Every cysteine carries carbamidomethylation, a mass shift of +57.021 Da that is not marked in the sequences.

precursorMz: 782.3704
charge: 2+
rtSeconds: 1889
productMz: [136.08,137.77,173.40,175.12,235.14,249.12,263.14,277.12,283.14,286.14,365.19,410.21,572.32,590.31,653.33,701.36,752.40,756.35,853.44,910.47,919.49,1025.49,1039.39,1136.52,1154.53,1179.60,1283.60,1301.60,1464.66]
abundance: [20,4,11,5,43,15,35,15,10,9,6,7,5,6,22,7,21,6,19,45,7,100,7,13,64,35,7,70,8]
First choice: VYFEN[Deamidated]GTVSYVQ[Deamidated]R
ID confidence: 0.99
Alternative assignments: none
Modified residues: deamidation on N5 and deamidation on Q12
Molecular formula: C71H102N16O24
Monoisotopic mass: 1562.7253 Da
Error: +0.6 ppm
Explained intensity: 82%
Bonds covered: 9 of 12
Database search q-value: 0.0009
Source protein: phospholipase D (cls, A0A0D8FXW0)
Species: Ferrimicrobium acidiphilum
Precursor neutral mass: 1562.726 Da
Peak assignments:
136.08	Imm-Y
175.12	y1
235.14	a2
249.12	FE-CO internal
263.14	b2
277.12	FE internal
410.21	b3
653.33	y5
752.40	y6
853.44	y7
910.47	y8
1025.49	y9
1136.52	y10-H2O
1154.53	y10
1283.60	y11-H2O
1301.60	y11
1464.66	y12

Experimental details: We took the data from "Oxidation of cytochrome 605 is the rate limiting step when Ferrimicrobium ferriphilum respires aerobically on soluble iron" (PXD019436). The sample was obtained from Ferrimicrobium acidiphilum DSM 19497. Experimental condition: strain: DSM 19497; material: cells. Proteins were subjected to digestion with trypsin. The spectra come from Orbitrap Fusion, and fragmentation was by HCD.